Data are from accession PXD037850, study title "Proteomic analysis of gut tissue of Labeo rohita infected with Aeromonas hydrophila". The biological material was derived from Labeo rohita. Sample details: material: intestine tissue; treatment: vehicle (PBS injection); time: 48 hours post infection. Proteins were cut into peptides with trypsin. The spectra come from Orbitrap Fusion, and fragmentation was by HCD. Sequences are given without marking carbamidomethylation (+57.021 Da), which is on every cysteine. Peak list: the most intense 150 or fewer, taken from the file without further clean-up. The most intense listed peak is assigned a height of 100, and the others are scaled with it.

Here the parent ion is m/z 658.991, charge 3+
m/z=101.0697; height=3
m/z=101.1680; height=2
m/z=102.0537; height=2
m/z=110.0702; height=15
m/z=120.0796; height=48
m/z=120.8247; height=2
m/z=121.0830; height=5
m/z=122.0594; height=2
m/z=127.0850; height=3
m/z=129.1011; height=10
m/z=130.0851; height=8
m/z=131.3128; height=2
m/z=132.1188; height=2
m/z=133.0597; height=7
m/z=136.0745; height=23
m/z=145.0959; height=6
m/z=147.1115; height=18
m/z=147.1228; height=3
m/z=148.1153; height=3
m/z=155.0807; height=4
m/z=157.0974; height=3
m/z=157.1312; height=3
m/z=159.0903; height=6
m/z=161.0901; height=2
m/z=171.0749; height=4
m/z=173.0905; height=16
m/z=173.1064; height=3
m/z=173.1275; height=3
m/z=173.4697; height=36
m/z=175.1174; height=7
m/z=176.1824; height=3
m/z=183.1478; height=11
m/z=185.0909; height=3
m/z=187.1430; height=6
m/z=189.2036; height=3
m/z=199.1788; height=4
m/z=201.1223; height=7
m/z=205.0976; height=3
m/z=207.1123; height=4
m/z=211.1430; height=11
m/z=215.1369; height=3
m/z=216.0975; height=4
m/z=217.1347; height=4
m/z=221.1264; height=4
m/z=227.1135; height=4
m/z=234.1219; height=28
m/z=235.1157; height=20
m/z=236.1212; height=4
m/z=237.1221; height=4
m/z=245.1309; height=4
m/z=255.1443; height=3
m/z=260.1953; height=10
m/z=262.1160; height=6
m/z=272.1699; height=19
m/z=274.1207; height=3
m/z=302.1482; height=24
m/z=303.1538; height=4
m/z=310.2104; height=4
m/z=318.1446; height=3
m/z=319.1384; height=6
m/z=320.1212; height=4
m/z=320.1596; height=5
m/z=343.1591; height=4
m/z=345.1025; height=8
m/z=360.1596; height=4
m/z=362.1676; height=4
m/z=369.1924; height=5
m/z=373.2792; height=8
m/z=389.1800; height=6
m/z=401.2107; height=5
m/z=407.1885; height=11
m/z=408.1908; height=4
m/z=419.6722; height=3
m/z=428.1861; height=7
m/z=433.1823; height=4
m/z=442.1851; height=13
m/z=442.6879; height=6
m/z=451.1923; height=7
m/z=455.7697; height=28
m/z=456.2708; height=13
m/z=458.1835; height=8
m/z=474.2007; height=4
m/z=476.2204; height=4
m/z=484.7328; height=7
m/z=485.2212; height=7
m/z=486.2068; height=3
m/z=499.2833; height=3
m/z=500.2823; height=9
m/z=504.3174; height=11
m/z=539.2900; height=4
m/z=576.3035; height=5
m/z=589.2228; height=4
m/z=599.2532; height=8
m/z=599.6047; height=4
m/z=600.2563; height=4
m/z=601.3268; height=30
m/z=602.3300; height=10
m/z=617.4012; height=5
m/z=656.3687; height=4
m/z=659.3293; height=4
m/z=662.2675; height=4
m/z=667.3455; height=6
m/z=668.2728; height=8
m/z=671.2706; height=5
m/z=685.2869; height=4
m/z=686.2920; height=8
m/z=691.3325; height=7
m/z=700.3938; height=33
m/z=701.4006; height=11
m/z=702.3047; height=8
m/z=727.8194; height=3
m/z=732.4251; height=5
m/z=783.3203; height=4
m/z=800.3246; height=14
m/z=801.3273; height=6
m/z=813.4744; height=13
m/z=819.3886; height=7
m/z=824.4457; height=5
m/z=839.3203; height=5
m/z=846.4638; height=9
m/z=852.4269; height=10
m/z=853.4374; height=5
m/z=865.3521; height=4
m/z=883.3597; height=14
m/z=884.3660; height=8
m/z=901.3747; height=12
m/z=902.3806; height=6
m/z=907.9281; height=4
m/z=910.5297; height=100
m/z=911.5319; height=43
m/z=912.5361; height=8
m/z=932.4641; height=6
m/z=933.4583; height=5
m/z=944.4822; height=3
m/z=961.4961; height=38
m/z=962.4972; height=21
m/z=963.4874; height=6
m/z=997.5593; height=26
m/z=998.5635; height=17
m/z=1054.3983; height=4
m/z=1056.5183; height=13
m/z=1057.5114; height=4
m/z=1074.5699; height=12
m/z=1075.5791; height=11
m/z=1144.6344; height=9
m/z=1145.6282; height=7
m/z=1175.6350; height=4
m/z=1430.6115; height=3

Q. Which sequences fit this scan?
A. HPSYNSNTLDNDIMLIK [almost certain, 99%]

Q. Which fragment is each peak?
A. 110.0702 (immonium H); 129.1011 (y1-18); 130.0851 (y1-17); 136.0745 (immonium Y); 147.1115 (y1); 148.1153 (y1+i); 187.1430 (y3(2+)); 235.1157 (b2); 236.1212 (b2+i); 260.1953 (y2); 343.1591 (internal LDN); 345.1025 (internal DND); 373.2792 (y3); 442.1851 (b8-18(2+)); 442.6879 (b8-18(2+)+i); 451.1923 (b8(2+)); 458.1835 (internal LDND); 474.2007 (internal NDIM); 504.3174 (y4); 599.2532 (b5); 600.2563 (b5+i); 617.4012 (y5); 668.2728 (b6-18); 671.2706 (b12-17(2+)); 686.2920 (b6); 727.8194 (b13-17(2+)); 732.4251 (y6); 800.3246 (b7); 801.3273 (b7+i); 846.4638 (y7); 883.3597 (b8-18); 884.3660 (b8-18+i); 901.3747 (b8); 902.3806 (b8+i); 944.4822 (y8-17); 961.4961 (y8); 962.4972 (y8+i); 1074.5699 (y9); 1075.5791 (y9+i); 1175.6350 (y10)

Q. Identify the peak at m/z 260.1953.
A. m/z 260.1953 is y2: the last 2 residues (IK), charge 1+.